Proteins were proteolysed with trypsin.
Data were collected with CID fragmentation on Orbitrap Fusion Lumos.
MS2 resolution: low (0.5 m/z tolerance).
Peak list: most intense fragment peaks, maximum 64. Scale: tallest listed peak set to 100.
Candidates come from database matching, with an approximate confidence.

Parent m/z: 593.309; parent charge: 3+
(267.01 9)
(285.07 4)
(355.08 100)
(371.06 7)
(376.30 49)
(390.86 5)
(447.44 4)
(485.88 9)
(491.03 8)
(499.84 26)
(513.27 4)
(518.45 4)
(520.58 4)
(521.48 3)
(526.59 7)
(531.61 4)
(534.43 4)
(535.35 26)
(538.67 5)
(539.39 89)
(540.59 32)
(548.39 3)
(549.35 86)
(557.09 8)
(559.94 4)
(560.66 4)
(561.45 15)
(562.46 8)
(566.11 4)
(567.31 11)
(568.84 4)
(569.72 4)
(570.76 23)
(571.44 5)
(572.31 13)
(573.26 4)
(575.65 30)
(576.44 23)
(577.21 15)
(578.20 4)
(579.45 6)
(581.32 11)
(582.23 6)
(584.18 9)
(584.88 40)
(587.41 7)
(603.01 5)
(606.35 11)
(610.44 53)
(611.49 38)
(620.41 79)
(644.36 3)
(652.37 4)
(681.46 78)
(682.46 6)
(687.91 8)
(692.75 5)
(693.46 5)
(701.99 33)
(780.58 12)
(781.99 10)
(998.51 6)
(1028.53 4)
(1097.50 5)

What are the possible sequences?
TNEQM(ox)HQLVAAYK(tmt), 99%

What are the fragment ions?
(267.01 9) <?>
(285.07 4) <?>
(355.08 100) <?>
(371.06 7) <?>
(376.30 49) <y1>
(390.86 5) <y5++>
(447.44 4) <y6++>
(485.88 9) <?>
(491.03 8) <b8-H2O++>
(499.84 26) <b8++>
(513.27 4) <?>
(518.45 4) <?>
(520.58 4) <?>
(521.48 3) <?>
(526.59 7) <?>
(531.61 4) <?>
(534.43 4) <?>
(535.35 26) <?>
(538.67 5) <?>
(539.39 89) <y2>
(540.59 32) <y2 isotope>
(548.39 3) <?>
(549.35 86) <b9++>
(557.09 8) <?>
(559.94 4) <?>
(560.66 4) <?>
(561.45 15) <?>
(562.46 8) <?>
(566.11 4) <?>
(567.31 11) <?>
(568.84 4) <?>
(569.72 4) <?>
(570.76 23) <?>
(571.44 5) <?>
(572.31 13) <?>
(573.26 4) <?>
(575.65 30) <?>
(576.44 23) <?>
(577.21 15) <?>
(578.20 4) <?>
(579.45 6) <?>
(581.32 11) <?>
(582.23 6) <?>
(584.18 9) <?>
(584.88 40) <b10++>
(587.41 7) <?>
(603.01 5) <?>
(606.35 11) <?>
(610.44 53) <y3>
(611.49 38) <?>
(620.41 79) <b11++ or b5>
(644.36 3) <?>
(652.37 4) <?>
(681.46 78) <y4>
(682.46 6) <y4 isotope>
(687.91 8) <?>
(692.75 5) <?>
(693.46 5) <?>
(701.99 33) <b12++>
(780.58 12) <y5>
(781.99 10) <y11++>
(998.51 6) <b8>
(1028.53 4) <?>
(1097.50 5) <b9>

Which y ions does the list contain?
y1, y2, y3, y4, y5, y6 and y11.